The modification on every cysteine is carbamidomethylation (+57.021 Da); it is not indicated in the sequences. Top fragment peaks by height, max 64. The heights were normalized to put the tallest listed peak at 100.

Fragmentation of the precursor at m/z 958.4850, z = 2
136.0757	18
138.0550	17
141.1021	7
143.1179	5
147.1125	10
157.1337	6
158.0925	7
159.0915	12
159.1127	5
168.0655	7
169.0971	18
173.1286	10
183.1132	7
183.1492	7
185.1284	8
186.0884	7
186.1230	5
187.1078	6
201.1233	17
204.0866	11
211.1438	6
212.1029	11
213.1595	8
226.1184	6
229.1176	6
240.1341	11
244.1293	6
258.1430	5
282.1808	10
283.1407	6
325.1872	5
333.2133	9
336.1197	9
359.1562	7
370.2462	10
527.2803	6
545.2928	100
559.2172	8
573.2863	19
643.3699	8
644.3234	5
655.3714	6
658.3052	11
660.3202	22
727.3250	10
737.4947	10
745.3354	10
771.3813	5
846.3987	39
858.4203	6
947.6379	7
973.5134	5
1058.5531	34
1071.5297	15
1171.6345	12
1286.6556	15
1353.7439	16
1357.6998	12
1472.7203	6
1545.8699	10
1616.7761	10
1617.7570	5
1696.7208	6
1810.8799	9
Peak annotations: y1 +K at 147.11, y3 +SV at 333.21, y5 +PD at 545.29, y6 +D at 660.32, y7 +W at 846.40, y9 +VI at 1058.55, y10 +L at 1171.63, y11 +D at 1286.66, y12 +A at 1357.70, y13 +D at 1472.72, y15 +GS at 1616.78, b2 +IS at 201.12, b8 at 745.34, b9 +L at 858.42, y5-H2O at 527.28, y14-H2O(2+) at 771.38, b2-H2O at 183.11, b3-H2O at 282.18, b8-H2O at 727.33, a2 at 173.13, internal SV-CO at 159.11, internal SV-H2O at 169.10, internal SV at 187.11, internal LV at 213.16, internal SVG-H2O at 226.12, internal DL at 229.12, internal SVG at 244.13, internal VGSD at 359.16, W immonium at 159.09
Leading candidate: ISVGSDADLVIWDPDSVK, 99%
Mods: none
Calculated mass: 1914.9575 Da
Error: -1.1 ppm
Cleavages seen: 12 of 17
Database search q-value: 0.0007
Organism: Mus musculus
Neutral mass: 1914.955 Da

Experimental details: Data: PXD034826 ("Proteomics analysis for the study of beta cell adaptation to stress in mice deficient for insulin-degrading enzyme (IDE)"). Species: Mus musculus. The sample: strain: NOD; material: pancreatic islets. Protease for the digest: trypsin. Spectrometer: timsTOF. Note that fragments of known charge are reported as if singly charged.